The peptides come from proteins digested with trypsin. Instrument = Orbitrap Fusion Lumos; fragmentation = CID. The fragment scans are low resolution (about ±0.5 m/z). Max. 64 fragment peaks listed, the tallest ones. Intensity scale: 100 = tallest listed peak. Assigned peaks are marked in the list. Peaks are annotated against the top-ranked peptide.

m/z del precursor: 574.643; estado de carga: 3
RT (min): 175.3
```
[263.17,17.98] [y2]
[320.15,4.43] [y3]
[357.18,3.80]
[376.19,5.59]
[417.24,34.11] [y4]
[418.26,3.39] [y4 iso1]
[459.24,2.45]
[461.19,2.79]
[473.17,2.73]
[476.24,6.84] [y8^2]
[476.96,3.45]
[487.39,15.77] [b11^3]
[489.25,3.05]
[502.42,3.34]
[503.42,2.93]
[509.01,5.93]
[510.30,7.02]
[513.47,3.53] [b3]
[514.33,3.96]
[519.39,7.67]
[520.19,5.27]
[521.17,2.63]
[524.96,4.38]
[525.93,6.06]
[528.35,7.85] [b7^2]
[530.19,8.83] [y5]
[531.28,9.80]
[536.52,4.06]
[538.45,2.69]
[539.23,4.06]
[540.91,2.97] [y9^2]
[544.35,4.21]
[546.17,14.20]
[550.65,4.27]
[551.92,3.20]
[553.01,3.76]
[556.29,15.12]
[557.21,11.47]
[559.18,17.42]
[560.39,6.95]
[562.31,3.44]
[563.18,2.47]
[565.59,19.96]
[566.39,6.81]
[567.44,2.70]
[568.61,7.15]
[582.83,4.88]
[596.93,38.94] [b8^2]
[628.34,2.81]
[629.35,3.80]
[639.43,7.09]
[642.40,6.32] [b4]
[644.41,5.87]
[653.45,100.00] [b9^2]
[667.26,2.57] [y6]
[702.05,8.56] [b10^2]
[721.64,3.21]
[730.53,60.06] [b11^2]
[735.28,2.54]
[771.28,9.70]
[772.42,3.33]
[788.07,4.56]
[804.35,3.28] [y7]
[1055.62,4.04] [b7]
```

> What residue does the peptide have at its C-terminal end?
Phenylalanine, F.

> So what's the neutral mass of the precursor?
1720.907 Da, the result of (m/z minus 1.00728) times 3.

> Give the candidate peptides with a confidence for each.
1) (tmt)-AVIEEFHHLPGPF - high, 99%

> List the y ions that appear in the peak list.
y2, y3, y4, y5, y6, y7, y8 and y9.

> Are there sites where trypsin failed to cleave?
The peptide contains none.

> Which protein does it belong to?
Signal transducer and activator of transcription (Stat6, A0ABK0M257), residues 142 to 154 (other genes whose proteins hold it: 2).